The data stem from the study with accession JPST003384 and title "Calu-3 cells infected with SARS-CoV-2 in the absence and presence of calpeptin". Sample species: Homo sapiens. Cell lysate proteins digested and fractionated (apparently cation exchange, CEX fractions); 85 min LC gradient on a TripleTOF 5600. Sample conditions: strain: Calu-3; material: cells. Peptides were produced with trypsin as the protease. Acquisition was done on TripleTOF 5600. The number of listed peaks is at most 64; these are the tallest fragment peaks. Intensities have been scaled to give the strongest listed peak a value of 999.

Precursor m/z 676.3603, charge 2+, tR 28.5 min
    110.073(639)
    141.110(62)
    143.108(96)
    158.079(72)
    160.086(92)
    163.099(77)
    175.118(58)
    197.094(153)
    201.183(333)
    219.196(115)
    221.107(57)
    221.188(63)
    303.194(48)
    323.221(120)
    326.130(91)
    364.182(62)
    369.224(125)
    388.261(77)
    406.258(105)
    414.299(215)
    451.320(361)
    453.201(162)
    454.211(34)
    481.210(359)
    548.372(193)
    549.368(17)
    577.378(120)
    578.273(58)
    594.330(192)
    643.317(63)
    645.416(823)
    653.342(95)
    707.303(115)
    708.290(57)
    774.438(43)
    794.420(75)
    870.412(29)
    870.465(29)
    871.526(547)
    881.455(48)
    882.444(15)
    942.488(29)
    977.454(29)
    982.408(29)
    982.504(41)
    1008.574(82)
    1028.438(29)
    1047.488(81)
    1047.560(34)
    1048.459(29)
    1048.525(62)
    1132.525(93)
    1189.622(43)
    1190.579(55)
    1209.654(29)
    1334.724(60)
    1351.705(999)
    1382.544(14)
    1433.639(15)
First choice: [+42.0106]-ATEHPEPPK[+304.2054]
Conf.: 0.99
Other possibilities: none close
Modified residues: acetylation on the N-terminus and an iTRAQ 8-plex tag on K9; Calculated mass: 1350.7086 Da; Error: -1.9 ppm; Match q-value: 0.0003; Source protein: Splicing factor 3B subunit 2 (SF3B2, Q13435); Protein positions: 2-10; Residues the ladder does not order: A1-E3, P5-E6
Fragment annotation: [(645.416, "y3"), (110.073, "H immonium"), (871.526, "y5"), (451.320, "y1"), (481.210, "b4"), (548.372, "y2"), (197.094, "b2-H2O"), (707.303, "b6"), (326.130, "b3-H2O"), (1008.574, "y6")]